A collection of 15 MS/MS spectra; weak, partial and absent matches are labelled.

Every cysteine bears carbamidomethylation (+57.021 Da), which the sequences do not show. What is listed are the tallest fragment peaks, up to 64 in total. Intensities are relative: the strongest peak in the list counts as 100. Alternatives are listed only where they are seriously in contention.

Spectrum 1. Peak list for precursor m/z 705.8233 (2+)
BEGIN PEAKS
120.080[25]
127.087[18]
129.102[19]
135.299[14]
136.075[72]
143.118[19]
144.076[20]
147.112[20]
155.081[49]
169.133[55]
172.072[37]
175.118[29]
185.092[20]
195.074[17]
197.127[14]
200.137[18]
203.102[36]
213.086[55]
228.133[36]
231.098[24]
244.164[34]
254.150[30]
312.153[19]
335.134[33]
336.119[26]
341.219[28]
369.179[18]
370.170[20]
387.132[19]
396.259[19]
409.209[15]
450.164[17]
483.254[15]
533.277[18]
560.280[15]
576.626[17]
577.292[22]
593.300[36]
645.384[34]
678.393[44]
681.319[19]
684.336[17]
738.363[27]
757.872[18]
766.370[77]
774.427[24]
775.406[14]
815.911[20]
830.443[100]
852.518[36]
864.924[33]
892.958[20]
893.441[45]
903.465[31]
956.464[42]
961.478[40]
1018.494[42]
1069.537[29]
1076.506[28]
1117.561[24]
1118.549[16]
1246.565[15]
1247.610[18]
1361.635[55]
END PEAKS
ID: NGYDMPCELLAK
Estimated confidence: 90%
Alternative assignments: none in contention
Modifications: only the fixed ones | Molecular formula: C60H95N15O20S2 | Calculated mass: 1409.6319 Da | Error: +0.1 ppm | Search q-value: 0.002 | Protein match: Proteasome subunit alpha type-6 (pas-1, O17586) | Neutral mass: 1409.632 Da
Assignments: 147.112 -> y1; 830.443 -> y7; 961.478 -> y8; 1076.506 -> y9; 172.072 -> b2; 335.134 -> b3; 450.164 -> b4; 129.102 -> y1-H2O; 200.137 -> y2-H2O; 144.076 -> a2; 136.075 -> Y immonium

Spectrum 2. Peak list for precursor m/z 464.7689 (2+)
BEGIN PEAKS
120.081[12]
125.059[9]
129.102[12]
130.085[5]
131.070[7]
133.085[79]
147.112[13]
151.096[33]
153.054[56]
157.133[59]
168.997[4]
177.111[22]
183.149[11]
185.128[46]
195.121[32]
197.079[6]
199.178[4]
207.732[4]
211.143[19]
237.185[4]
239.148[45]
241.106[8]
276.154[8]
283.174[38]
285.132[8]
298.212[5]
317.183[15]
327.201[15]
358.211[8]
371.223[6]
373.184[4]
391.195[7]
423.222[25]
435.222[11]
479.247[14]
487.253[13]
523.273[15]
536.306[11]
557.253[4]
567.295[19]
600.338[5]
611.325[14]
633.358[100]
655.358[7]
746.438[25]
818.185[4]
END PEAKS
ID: no peptide assigned
Neutral mass: 927.523 Da

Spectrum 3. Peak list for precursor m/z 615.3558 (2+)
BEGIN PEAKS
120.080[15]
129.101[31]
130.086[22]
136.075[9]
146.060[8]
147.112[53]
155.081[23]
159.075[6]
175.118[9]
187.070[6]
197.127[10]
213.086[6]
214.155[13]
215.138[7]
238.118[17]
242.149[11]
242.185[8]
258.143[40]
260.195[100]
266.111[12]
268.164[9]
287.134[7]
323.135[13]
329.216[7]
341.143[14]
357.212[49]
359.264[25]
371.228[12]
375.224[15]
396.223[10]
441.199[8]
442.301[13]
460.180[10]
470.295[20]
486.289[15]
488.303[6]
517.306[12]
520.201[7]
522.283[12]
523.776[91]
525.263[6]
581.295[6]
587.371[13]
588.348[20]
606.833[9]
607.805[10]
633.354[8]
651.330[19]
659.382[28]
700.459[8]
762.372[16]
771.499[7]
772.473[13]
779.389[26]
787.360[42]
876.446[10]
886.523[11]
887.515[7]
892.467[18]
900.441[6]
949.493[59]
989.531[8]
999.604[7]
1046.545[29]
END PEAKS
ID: ETLDAIVIEVK
Estimated confidence: 98%
Alternative assignments: none in contention
Modifications: none | Molecular formula: C55H96N12O19 | Calculated mass: 1228.6915 Da | Error: +4.5 ppm | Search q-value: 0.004 | Protein match: Conserved oligomeric Golgi complex subunit 5 (cogc-5, P91151) | Neutral mass: 1228.697 Da
Assignments: 147.112 -> y1; 375.224 -> y3; 488.303 -> y4; 587.371 -> y5; 700.459 -> y6; 771.499 -> y7; 886.523 -> y8; 999.604 -> y9; 129.101 -> y1-H2O; 130.086 -> y1-NH3; 357.212 -> y3-H2O; 470.295 -> y4-H2O; 213.086 -> b2-H2O; 441.199 -> b4-H2O; 606.833 -> precursor-NH3++

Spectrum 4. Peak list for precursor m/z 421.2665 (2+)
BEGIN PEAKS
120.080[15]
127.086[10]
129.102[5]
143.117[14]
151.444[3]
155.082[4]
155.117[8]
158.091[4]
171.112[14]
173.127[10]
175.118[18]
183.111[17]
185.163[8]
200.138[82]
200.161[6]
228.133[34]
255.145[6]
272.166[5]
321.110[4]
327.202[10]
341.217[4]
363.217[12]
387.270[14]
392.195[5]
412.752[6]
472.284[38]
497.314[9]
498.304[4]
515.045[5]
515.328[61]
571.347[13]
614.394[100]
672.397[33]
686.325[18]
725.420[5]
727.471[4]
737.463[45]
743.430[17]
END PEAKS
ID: NLVQIVR
Estimated confidence: 85%
Alternative assignments: none in contention
Modifications: none | Molecular formula: C37H68N12O10 | Calculated mass: 840.5181 Da | Error: +0.4 ppm | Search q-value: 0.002 | Protein match: Pre-mRNA-splicing factor CWC22 homolog (let-858, Q17336) | Neutral mass: 840.518 Da
Assignments: 175.118 -> y1; 387.270 -> y3; 515.328 -> y4; 614.394 -> y5; 727.471 -> y6; 228.133 -> b2; 327.202 -> b3; 158.091 -> y1-NH3; 497.314 -> y4-H2O; 498.304 -> y4-NH3; 200.138 -> a2; 412.752 -> precursor-NH3++; 341.217 -> int. LVQ

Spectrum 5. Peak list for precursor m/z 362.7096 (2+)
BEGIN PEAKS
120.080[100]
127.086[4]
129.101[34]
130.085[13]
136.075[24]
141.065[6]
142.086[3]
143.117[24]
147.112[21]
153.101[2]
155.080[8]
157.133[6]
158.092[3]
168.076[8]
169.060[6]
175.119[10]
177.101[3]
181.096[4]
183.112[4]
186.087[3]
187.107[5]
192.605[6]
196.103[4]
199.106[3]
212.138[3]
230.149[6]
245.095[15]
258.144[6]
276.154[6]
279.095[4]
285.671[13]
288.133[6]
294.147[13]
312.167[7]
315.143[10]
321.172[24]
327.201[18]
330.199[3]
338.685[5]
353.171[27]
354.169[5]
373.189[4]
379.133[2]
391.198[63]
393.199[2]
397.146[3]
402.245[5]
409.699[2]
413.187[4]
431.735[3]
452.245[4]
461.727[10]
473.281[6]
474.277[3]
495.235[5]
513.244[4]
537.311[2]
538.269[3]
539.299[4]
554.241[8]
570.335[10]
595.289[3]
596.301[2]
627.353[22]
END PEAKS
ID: none found
Neutral mass: 723.405 Da

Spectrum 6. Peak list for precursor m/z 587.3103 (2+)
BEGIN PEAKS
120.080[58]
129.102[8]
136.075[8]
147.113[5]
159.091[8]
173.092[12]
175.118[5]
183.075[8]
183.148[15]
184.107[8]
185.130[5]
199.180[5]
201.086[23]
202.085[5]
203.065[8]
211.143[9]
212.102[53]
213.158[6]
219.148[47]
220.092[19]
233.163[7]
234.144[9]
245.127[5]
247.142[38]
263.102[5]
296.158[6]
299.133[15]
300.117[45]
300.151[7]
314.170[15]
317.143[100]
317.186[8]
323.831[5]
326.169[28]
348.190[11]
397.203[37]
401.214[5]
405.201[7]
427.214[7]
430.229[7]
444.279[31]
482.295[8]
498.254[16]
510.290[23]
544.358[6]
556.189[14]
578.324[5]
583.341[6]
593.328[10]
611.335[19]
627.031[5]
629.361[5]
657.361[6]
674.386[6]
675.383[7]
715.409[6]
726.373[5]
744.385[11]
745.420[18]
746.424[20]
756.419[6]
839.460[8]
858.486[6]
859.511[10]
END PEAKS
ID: FVTPIDALPNS
Estimated confidence: 90%
Alternative assignments: none in contention
Modifications: none | Molecular formula: C54H84N12O17 | Calculated mass: 1172.6077 Da | Error: -1.4 ppm | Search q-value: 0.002 | Protein match: Transcription initiation factor IIB (ttb-1, O16991) | Neutral mass: 1172.606 Da
Assignments: 220.092 -> y2; 317.143 -> y3; 430.229 -> y4; 247.142 -> b2; 348.190 -> b3; 744.385 -> b7; 202.085 -> y2-H2O; 203.065 -> y2-NH3; 299.133 -> y3-H2O; 300.117 -> y3-NH3; 726.373 -> b7-H2O; 839.460 -> b8-H2O; 219.148 -> a2; 300.151 -> int. IDA; 326.169 -> int. PID; 397.203 -> int. PIDA; 427.214 -> int. TPID; 510.290 -> int. PIDAL; 120.080 -> F immonium

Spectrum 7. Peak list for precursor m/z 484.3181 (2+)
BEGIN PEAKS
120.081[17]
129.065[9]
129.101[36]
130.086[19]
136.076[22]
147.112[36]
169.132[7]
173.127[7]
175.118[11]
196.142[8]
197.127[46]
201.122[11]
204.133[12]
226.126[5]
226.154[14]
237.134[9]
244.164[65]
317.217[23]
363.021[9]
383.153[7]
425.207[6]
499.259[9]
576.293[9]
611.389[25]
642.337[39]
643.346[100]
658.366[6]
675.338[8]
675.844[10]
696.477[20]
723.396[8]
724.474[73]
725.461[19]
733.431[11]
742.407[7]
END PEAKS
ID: none found
Neutral mass: 966.622 Da

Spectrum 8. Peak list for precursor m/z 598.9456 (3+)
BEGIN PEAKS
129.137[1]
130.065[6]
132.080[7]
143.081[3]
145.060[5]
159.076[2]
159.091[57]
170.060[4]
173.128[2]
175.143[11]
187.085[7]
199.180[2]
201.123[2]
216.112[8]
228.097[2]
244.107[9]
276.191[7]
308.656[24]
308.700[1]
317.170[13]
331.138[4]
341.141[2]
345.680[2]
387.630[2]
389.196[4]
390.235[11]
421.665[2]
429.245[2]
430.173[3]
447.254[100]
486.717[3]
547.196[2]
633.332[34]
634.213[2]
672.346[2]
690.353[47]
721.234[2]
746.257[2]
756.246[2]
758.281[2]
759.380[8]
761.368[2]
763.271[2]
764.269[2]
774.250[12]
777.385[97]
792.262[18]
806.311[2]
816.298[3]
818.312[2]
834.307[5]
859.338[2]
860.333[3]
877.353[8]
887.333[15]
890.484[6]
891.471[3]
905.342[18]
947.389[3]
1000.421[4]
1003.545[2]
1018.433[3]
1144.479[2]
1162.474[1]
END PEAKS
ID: unidentified
Neutral mass: 1793.815 Da

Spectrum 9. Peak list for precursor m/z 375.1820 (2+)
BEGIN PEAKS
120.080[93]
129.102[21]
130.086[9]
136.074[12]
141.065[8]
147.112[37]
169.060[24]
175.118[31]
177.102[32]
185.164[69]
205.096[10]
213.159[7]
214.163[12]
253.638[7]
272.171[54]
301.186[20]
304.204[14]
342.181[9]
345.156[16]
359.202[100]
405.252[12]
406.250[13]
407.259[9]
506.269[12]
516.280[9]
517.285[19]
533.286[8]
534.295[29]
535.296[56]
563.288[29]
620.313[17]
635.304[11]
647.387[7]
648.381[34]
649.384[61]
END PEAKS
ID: EGGFSPR
Estimated confidence: 98%
Alternative assignments: none in contention
Modifications: none | Molecular formula: C32H48N10O11 | Calculated mass: 748.3504 Da | Error: -1.3 ppm | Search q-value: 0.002 | Protein match: Nucleolin homolog 1 (nucl-1, O45181) | Neutral mass: 748.349 Da
Assignments: 175.118 -> y1; 272.171 -> y2; 359.202 -> y3; 506.269 -> y4; 253.638 -> y4++; 563.288 -> y5; 620.313 -> y6; 169.060 -> b2-H2O; 177.102 -> int. GF-CO; 205.096 -> int. GF; 120.080 -> F immonium

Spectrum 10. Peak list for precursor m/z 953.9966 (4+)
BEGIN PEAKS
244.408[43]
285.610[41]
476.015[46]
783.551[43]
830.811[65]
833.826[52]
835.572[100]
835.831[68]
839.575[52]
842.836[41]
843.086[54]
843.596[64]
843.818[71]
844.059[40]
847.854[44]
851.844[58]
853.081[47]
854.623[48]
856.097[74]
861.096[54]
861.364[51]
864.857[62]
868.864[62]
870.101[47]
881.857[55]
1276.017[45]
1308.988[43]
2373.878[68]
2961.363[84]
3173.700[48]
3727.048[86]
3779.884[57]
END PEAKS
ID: unassigned
Neutral mass: 3811.957 Da

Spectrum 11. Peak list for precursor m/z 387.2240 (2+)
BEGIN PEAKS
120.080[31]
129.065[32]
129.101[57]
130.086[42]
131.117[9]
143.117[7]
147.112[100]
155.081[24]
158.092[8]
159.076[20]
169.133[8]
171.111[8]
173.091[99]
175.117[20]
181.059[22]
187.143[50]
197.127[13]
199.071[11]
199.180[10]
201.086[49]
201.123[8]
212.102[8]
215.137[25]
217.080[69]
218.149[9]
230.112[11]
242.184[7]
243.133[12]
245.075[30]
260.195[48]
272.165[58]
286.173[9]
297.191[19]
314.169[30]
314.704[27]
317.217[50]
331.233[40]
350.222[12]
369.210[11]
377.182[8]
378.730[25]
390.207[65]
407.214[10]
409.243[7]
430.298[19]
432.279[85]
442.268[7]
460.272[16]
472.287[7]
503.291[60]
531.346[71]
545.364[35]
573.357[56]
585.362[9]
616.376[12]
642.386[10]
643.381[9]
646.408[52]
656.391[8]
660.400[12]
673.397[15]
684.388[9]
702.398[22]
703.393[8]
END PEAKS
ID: AELEALK
Estimated confidence: 95%
Alternative assignments: none in contention
Modifications: none | Molecular formula: C34H60N8O12 | Calculated mass: 772.4331 Da | Error: +0.5 ppm | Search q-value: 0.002 | Protein match: LIM zinc-binding domain-containing protein (tag-273, A0A061AD47) | Neutral mass: 772.433 Da
Assignments: 147.112 -> y1; 260.195 -> y2; 331.233 -> y3; 460.272 -> y4; 573.357 -> y5; 702.398 -> y6; 201.086 -> b2; 314.169 -> b3; 129.101 -> y1-H2O; 130.086 -> y1-NH3; 242.184 -> y2-H2O; 442.268 -> y4-H2O; 684.388 -> y6-H2O; 173.091 -> a2; 286.173 -> a3

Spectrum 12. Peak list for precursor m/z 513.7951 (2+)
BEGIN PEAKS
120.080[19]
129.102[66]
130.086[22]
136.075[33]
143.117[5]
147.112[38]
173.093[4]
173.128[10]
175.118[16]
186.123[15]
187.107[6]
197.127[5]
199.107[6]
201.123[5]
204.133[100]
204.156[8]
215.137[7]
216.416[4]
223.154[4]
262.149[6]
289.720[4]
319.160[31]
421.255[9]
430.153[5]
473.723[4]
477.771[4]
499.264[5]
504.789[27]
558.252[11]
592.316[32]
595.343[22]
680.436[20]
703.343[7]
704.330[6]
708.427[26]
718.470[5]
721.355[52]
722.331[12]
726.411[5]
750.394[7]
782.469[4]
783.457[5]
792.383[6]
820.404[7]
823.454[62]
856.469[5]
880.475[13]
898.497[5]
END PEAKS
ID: unknown
Neutral mass: 1025.576 Da

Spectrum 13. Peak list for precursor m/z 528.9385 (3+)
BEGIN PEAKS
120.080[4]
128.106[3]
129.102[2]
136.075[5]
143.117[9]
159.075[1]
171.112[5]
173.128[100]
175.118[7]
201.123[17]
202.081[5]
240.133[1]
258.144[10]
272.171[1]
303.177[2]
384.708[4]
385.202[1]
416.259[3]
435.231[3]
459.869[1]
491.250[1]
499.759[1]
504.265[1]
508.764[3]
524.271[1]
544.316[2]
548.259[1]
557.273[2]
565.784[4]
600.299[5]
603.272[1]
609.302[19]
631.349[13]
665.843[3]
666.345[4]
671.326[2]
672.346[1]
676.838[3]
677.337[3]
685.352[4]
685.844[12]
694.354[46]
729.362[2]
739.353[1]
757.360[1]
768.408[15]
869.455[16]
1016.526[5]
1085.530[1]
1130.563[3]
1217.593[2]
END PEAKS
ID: unknown
Neutral mass: 1583.794 Da

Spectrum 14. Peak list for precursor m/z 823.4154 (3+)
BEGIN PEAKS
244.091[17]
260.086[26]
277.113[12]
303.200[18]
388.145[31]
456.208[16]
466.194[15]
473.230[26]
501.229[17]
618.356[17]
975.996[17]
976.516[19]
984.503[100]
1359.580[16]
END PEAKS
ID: SGDQLPLNQQNHNLSGFPAFVGK
Estimated confidence: 60%
Alternative assignments: none in contention
Neutral mass: 2467.224 Da
Assignments: 303.200 -> y3; 618.356 -> y6; 984.503 -> y18++; 260.086 -> b3; 388.145 -> b4; 501.229 -> b5; 975.996 -> y18-NH3++; 473.230 -> a5; 244.091 -> int. DQ

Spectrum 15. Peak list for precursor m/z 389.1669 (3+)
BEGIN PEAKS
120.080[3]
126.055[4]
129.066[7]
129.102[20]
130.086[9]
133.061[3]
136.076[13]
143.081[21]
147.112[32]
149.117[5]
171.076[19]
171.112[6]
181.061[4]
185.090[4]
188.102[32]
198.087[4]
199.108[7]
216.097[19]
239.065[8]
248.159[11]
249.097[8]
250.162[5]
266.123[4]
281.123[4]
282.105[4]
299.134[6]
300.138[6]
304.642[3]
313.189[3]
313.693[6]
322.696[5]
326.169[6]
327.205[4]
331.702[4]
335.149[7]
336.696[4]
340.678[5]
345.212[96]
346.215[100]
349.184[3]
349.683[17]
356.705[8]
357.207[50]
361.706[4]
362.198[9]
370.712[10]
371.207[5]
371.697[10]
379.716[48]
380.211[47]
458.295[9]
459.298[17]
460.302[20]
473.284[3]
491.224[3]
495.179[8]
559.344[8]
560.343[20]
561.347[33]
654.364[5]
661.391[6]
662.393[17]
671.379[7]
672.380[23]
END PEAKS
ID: unknown
Neutral mass: 1164.479 Da

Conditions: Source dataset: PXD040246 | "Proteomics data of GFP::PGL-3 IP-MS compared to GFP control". Sample source (organism): Caenorhabditis elegans. Embryo extracts incubated with GFP-Trap beads, washed, boiled in SDS buffer, SDS-PAGE and in-gel digestion; nanoLC (C18, 73-min gradient) on Orbitrap Exploris 480 with FAIMS Pro (CV -45/-65), DDA, label-free quantification. Recorded for this sample: material: embryos; treatment: heat stress (26 °C); extract: GFP-Trap immunoprecipitation. The peptides come from proteins digested with trypsin. MS instrument: Orbitrap Exploris 480 | fragmentation: HCD.